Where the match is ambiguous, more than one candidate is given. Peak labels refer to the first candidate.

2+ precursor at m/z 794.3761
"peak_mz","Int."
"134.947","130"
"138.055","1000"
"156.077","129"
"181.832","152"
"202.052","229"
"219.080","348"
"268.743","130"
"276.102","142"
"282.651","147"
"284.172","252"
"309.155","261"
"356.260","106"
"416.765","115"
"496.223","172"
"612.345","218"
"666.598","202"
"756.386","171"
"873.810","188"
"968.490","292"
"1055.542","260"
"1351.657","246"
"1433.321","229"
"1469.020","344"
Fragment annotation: 284.172 y2, 612.345 y5, 1055.542 y9, 219.080 b2, 276.102 b3, 1351.657 y12-H2O
Putative IDs:
1. AM[Oxidation]GEQSEQVNLTHK (fairly confident)
Error: +1.1 ppm
Backbone bonds with an ion: 5 of 13
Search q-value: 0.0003
From protein: Phosphatase/nucleotidase (TPE_0660, S6A320)
Measured neutral mass: 1586.738 Da

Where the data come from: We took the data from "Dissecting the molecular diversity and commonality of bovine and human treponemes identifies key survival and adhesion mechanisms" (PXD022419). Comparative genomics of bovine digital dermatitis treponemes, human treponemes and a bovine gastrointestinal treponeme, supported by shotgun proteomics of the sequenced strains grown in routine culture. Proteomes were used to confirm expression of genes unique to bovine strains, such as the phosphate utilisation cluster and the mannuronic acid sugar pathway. Recorded for this sample: organism: Treponema pedis; material: cell pellet. The protein sample was treated with trypsin for digestion. Spectrometer: Q Exactive.